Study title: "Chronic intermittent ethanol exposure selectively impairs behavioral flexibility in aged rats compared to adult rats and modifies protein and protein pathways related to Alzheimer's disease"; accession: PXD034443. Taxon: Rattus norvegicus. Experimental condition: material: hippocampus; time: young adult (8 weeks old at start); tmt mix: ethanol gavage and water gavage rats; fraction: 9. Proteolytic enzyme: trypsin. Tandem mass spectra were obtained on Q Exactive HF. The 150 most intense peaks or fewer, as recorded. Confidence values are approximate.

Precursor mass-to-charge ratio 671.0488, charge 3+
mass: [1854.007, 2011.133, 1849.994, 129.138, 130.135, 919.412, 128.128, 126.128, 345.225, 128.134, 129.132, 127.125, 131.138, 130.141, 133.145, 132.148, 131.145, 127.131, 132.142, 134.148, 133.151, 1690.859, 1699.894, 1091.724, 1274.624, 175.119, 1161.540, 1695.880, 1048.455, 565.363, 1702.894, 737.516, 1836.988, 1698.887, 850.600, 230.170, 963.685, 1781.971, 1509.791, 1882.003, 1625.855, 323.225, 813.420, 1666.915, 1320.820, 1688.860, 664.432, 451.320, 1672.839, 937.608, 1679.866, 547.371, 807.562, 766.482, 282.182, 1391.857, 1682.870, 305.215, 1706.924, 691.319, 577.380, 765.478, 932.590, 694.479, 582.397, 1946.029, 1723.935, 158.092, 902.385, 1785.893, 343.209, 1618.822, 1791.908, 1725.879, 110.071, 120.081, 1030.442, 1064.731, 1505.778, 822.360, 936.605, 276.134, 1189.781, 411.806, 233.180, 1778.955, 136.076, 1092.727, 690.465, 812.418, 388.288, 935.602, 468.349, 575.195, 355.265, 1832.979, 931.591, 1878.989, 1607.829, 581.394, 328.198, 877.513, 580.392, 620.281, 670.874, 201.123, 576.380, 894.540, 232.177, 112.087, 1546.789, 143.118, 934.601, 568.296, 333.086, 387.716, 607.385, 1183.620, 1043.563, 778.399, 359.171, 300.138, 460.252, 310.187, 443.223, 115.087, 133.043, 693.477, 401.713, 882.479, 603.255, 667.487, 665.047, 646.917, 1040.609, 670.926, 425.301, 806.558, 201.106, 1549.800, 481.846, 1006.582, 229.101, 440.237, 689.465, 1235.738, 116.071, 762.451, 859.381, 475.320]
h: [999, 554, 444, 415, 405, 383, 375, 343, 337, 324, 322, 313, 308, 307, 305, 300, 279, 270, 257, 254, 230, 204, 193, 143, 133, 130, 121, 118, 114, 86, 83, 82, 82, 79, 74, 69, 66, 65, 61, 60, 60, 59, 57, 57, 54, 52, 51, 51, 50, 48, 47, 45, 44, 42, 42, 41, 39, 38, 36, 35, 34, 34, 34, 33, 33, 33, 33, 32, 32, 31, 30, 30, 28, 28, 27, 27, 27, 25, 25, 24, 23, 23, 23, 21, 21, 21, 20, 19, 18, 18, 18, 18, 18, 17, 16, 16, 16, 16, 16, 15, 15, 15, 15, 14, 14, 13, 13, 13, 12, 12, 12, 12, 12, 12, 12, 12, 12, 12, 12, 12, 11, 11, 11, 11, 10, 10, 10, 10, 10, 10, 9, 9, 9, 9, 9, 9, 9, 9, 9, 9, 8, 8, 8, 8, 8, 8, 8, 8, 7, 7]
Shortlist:
  [TMTpro]-K[TMTpro]IIEPMAC[Carbamidomethyl]DGLR, probability 0.99
Theoretical neutral mass: 2010.1251 Da
Mass error: -0.3 ppm
Bonds covered: 11 of 11
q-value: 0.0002
From protein: Plasma membrane calcium-transporting ATPase 3 (Atp2b3, Q64568)
Residues: 633-644
Measured neutral mass: 2010.125 Da
Order taken from the database: none
Fragment matches:
ion	m/z
prec	2011.133
reporter ion	129.138
reporter ion	130.135
y_8	919.412
reporter ion	128.128
reporter ion	126.128
y_3	345.225
reporter ion	128.134
reporter ion	129.132
reporter ion	127.125
reporter ion	131.138
reporter ion	130.141
reporter ion	133.145
reporter ion	132.148
reporter ion	131.145
reporter ion	127.131
reporter ion	132.142
reporter ion	134.148
reporter ion	133.151
y_11	1274.624
y_1	175.119
y_10	1161.540
y_9	1048.455
b_1	737.516
b_2	850.600
b_3	963.685
b_9	1666.915
b_6	1320.820
b_7	1391.857
tag ion	305.215
b_10-NH3	1706.924
y_6	691.319
b_10	1723.935
y_1-NH3	158.092
y_8-NH3	902.385
y_9-H2O	1030.442
y_7	822.360
b_5	1189.781
int. PMAC[Carbamidomethyl]D	575.195
y_3-NH3	328.198
y_5	620.281
immonium R-NH3	112.087
int. C[Carbamidomethyl]DG	333.086
int. PMA	300.138
y_4	460.252
y_4-NH3	443.223
immonium C(cam)	133.043
y_5-NH3	603.255
prec-H2O 3+	665.047